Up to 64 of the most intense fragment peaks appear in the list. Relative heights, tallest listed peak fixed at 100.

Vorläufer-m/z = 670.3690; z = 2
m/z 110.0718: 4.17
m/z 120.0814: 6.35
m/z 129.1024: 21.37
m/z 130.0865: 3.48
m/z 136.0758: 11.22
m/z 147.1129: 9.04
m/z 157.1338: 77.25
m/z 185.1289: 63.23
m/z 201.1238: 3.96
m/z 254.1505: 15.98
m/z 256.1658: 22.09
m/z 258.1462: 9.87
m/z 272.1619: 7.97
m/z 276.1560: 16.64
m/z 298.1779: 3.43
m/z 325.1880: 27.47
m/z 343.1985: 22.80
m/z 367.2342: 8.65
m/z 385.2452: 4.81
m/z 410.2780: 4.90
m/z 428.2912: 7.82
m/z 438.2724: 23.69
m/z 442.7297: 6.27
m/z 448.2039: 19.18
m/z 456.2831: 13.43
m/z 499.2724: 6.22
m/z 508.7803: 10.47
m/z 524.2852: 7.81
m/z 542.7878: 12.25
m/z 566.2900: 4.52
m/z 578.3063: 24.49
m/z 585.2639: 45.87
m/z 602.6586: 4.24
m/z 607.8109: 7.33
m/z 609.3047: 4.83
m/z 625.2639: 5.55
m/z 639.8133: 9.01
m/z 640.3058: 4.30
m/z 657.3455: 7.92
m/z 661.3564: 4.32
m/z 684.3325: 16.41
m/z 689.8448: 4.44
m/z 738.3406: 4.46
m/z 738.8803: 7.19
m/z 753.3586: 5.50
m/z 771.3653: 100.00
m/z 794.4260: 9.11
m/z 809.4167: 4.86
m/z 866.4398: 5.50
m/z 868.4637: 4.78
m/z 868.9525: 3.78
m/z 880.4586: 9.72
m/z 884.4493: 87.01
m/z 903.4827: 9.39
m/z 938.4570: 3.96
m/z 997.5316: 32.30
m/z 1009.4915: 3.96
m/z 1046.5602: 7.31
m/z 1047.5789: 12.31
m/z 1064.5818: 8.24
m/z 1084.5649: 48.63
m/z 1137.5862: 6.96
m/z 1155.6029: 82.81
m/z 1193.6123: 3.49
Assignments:
y1	147.1129
y2	276.1560
y4	448.2039
y5	585.2639
y6	684.3325
y7	771.3653
y8	884.4493
y8(2+)	442.7297
y9	997.5316
y9(2+)	499.2724
y10	1084.5649
y10(2+)	542.7878
y11	1155.6029
y11(2+)	578.3063
b2	185.1289
b3	256.1658
b4	343.1985
b5	456.2831
b11	1064.5818
b12	1193.6123
y1-H2O	129.1024
y1-NH3	130.0865
y2-H2O	258.1462
y7-H2O	753.3586
y8-H2O	866.4398
y11-H2O	1137.5862
b4-H2O	325.1880
b5-H2O	438.2724
b11-H2O	1046.5602
a2	157.1338
a5	428.2912
prec-H2O(2+)	661.3564
internal SL	201.1238
internal IAS-H2O	254.1505
internal IAS	272.1619
internal IASL	385.2452
imm H	110.0718
Ranking:
1) AIASLISVHGDEK [very strong, 99%]
PTMs: none
Molecular formula: C58H98N16O20
Theoretical neutral mass: 1338.7143 Da
Precursor mass error: +6.8 ppm
Protein match: Proline--tRNA ligase (proS, Q6LZD3)
Location: 256-268
Species: Methanococcus maripaludis
Neutral mass: 1338.723 Da

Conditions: Organisms in this study: Nitratidesulfovibrio vulgaris str. Hildenborough and Methanococcus maripaludis S2. Conditions of this sample: treatment: monoculture; material: whole cells; medium: CCMA medium, anaerobic, 37 °C; time: stationary phase. The protease here was trypsin. MS2 spectra: HCD, acquired on Orbitrap Exploris 480.